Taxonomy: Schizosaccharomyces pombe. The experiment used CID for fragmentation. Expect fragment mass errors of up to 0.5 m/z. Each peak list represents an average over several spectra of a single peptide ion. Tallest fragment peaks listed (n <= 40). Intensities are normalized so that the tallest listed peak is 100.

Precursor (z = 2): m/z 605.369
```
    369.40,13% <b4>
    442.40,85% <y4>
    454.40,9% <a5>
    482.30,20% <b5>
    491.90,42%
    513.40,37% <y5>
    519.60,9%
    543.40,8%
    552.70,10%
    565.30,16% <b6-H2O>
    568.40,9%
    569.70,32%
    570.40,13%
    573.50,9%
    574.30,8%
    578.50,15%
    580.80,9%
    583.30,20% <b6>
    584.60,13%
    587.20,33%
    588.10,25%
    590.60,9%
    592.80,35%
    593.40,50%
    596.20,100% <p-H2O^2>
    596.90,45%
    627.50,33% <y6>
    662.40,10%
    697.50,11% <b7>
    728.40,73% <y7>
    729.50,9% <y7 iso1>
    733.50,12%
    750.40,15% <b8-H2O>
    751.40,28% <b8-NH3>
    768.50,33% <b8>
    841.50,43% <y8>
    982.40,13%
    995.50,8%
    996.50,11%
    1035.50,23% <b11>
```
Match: LAALLTNAPGIR
Chance of being right: 0.99
PTMs: none
Protein: Aspartate--tRNA ligase, mitochondrial (msd1, O94242)
Position in protein: 558-569
Taxon: Schizosaccharomyces pombe
Order taken from the database: L1-L4, P9-I11